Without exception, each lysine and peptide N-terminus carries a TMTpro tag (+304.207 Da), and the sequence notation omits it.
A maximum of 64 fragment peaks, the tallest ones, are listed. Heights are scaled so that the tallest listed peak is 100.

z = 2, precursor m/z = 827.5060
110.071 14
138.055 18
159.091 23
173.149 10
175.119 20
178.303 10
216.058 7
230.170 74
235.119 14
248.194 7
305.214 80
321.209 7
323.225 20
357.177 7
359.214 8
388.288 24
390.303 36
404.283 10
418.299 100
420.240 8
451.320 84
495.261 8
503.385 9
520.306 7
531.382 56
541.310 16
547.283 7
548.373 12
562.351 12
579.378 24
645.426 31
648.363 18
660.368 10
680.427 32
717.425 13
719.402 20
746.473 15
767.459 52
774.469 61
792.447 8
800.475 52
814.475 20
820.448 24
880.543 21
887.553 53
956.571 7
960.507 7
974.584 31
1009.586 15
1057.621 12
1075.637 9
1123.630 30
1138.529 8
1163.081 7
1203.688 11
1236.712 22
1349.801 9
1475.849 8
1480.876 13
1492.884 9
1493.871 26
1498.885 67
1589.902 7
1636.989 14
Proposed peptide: LINELSTQK
How sure: firm, 99%
Mods: only the fixed ones
Theoretical neutral mass: 1652.9958 Da
Mass error: +1.0 ppm
Backbone bonds with an ion: 8 of 8
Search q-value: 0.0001
Protein match: Myosin-4 (Myh4, Q5SX39)
Species: Mus musculus
Precursor neutral mass: 1652.997 Da
Assignments: 305.21 is whole tag | 357.18 is internal-INE | 390.30 is a1 | 418.30 is b1 | 451.32 is y1 | 503.39 is a2 | 531.38 is b2 | 562.35 is y2-NH3 | 579.38 is y2 | 645.43 is b3 | 680.43 is y3 | 746.47 is a4 | 767.46 is y4 | 774.47 is b4 | 880.54 is y5 | 887.55 is b5 | 956.57 is b6-H2O | 974.58 is b6 | 1009.59 is y6 | 1057.62 is b7-H2O | 1075.64 is b7 | 1123.63 is y7 | 1203.69 is b8 | 1236.71 is y8

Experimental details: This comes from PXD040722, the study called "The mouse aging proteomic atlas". Sample species: Mus musculus. Enzyme used for proteolysis: trypsin. The mass spectrometer used for acquisition was Orbitrap Fusion Lumos.